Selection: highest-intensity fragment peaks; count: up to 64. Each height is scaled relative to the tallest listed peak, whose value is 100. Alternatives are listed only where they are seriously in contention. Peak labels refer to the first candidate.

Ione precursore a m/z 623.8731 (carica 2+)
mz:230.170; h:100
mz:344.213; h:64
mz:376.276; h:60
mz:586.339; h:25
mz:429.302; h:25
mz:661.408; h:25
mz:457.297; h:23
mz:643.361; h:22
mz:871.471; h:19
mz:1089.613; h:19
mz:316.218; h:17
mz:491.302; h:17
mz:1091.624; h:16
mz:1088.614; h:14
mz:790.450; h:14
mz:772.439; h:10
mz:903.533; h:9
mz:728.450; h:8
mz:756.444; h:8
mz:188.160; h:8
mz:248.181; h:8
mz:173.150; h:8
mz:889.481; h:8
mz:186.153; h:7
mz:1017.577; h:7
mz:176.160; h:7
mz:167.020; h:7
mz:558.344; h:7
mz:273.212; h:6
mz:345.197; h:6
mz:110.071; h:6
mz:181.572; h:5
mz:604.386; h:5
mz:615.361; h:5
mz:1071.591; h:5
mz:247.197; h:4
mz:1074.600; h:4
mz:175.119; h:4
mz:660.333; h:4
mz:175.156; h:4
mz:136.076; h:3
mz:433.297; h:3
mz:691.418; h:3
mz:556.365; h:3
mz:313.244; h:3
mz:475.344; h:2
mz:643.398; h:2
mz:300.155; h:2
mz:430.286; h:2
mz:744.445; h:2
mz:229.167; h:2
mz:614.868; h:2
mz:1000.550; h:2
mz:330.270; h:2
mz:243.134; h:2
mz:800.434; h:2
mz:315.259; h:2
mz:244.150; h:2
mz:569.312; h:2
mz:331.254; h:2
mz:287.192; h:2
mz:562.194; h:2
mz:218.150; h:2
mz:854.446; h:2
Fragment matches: 376.276 is y1 +K[TMT6plex]; 491.302 is y2 +D; 604.386 is y3 +I; 661.408 is y4 +G; 790.450 is y5 +E; 903.533 is y6 +I; 344.213 is b1 +[TMT6plex]-N; 457.297 is b2 +I; 586.339 is b3 +E; 643.361 is b4 +G; 756.444 is b5 +I; 871.471 is b6 +D; 643.398 is y4-H2O; 772.439 is y5-H2O; 569.312 is b3-NH3; 854.446 is b6-NH3; 316.218 is a1; 429.302 is a2; 558.344 is a3; 728.450 is a5; 614.868 is p-H2O++; 615.361 is p-NH3++; 243.134 is int. IE; 300.155 is int. IEG; 230.170 is tag ion
Possible sequences:
#1 [TMT6plex]-NIEGIDK[TMT6plex] 99%
Modifications: a TMT 6/10/11-plex tag on the N-terminus and a TMT 6/10/11-plex tag on K7
Molecular formula: C49[13C]8H97N11[15N]2O17
Calculated mass: 1245.7334 Da
Mass error: -1.4 ppm
Cleavages seen: 6 of 6
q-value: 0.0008
From protein: Protein phosphatase 1 regulatory subunit 7 (Ppp1r7, Q3UM45)
Location: 157-163
Taxon: Mus musculus
Measured neutral mass: 1245.732 Da
Order taken from the database: none

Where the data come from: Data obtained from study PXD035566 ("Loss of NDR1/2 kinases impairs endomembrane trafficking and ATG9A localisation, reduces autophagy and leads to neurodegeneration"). Source organism: Mus musculus. The study asks how loss of the kinases NDR1 and NDR2 in neurons affects brain proteostasis, endocytosis and autophagy. Hippocampi from five neuron-specific Ndr1/2 double knockout mice and five control littermates at postnatal day 20 were TMT 10-plex labelled and analysed for total proteome and phosphoproteome. Only two runs are deposited: one high-pH fraction of the total proteome acquired with two fragmentation methods. Experimental condition: strain: C57BL/6J background; material: hippocampus; time: postnatal day 20; extract: total proteome (phospho-enrichment flow-through), high-pH reversed-phase fraction; tmt mix: 5 control and 5 Ndr1/2 double knockout hippocampi; fraction: high-pH fraction 4. Digest: trypsin. Data were collected with HCD fragmentation on Orbitrap Eclipse.